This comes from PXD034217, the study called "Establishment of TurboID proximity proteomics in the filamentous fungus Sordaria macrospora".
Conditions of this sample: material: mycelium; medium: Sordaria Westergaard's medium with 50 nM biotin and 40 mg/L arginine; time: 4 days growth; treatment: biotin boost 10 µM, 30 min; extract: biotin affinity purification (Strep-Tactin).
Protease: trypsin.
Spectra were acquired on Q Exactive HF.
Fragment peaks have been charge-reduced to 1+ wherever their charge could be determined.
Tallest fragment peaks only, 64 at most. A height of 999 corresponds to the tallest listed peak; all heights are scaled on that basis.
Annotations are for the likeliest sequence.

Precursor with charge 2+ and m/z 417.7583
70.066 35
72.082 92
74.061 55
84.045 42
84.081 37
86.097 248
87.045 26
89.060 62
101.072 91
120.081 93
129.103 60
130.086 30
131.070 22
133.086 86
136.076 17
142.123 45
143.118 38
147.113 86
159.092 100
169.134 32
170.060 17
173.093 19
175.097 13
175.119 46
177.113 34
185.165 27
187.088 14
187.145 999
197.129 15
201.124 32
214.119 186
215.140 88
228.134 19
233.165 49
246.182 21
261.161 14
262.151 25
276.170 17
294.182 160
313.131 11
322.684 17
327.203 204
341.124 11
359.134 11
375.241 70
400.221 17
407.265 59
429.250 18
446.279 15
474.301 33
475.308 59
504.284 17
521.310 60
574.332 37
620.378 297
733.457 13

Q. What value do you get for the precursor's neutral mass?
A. 833.502 Da = 2 × (m/z − 1.00728).

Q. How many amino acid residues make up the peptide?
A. Its length is 7 residues.

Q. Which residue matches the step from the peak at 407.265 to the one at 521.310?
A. The distance between the peaks is 114.045, which fits the residue mass of asparagine (N), 114.043.

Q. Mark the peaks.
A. y1 (147.113), y2 (294.182), y3 (407.265), y4 (521.310), y4 2+ (261.161), y5 (620.378), y6 (733.457), b2 (215.140), y1-H2O (129.103), y1-NH3 (130.086), y2-H2O (276.170), y4-NH3 (504.284), b2-H2O (197.129), a1 (74.061), a2 (187.145), internal-VN (214.119), internal-NL (228.134), internal-IVN (327.203), immonium V (72.082), immonium K-NH3 (84.081), immonium L/I (86.097), immonium F (120.081)

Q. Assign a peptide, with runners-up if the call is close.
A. TIVNLFK, probability 0.99

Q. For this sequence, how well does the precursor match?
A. That is an error of +1.1 ppm, since the calculated m/z is 417.7578.